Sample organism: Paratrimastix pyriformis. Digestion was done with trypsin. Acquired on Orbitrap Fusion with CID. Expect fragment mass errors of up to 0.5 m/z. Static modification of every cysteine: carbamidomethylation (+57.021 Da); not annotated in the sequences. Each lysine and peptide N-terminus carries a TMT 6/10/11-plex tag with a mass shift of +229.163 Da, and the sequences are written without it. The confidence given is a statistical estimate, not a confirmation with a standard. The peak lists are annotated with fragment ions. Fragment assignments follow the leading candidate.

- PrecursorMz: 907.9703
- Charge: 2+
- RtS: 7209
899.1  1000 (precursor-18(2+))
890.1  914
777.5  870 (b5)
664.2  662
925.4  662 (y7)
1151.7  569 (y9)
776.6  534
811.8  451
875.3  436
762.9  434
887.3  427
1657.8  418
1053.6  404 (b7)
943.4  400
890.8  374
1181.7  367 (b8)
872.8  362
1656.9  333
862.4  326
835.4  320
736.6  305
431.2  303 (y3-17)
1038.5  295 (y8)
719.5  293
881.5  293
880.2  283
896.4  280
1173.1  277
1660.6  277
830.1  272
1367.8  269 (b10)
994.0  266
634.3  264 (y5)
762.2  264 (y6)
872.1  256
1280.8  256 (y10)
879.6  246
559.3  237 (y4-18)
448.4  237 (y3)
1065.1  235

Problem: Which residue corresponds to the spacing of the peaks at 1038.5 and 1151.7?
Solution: The distance between the peaks is 113.2, which fits the residue mass of leucine or isoleucine (L/I), 113.1.

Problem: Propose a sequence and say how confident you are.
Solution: GTFELLYQGECLR
ID confidence: very strong

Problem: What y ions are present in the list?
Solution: y3, y5, y6, y7, y8, y9 and y10.

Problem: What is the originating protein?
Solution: Uncharacterized protein (PAPYR_4640, A0ABQ8UJE6), residues 115 to 127.

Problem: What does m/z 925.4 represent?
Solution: The peak at m/z 925.4 comes from y7, that is, the last 7 residues (YQGECLR), charge 1+.